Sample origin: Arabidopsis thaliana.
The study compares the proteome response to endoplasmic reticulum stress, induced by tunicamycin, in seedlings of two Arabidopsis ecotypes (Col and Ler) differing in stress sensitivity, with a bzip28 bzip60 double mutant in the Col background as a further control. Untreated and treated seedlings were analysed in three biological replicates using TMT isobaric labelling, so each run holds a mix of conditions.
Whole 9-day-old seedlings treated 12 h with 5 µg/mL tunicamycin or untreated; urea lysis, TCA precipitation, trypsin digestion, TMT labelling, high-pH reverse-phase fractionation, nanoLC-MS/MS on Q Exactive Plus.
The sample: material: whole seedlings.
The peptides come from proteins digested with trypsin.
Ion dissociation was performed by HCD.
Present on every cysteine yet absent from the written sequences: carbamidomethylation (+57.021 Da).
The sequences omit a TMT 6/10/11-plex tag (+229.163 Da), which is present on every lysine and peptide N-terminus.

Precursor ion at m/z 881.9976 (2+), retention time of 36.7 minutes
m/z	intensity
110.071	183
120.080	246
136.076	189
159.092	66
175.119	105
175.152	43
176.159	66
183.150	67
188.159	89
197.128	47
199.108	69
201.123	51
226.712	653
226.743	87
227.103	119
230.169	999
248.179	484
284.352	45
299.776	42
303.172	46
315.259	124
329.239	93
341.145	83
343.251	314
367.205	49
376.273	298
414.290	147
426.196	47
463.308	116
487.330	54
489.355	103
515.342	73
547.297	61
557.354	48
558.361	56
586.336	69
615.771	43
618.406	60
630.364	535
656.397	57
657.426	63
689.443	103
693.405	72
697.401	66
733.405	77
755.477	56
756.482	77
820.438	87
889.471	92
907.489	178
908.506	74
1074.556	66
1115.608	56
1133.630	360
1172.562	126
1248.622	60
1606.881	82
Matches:
- LATDPEAFAELK: 99%
Modified residues: only the fixed ones
Calculated monoisotopic mass: 1761.9918 Da
Precursor mass error: -6.3 ppm
Bonds covered: 8 of 11
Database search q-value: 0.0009
Annotation: y1 = 376.273 | y2 = 489.355 | y3 = 618.406 | y4 = 689.443 | y8 = 1133.630 | b1 = 343.251 | b2 = 414.290 | b3 = 515.342 | b4 = 630.364 | b8 = 1074.556 | y8-18 = 1115.608 | a1 = 315.259 | a3 = 487.330 | F immonium = 120.080 | cleaved tag = 230.169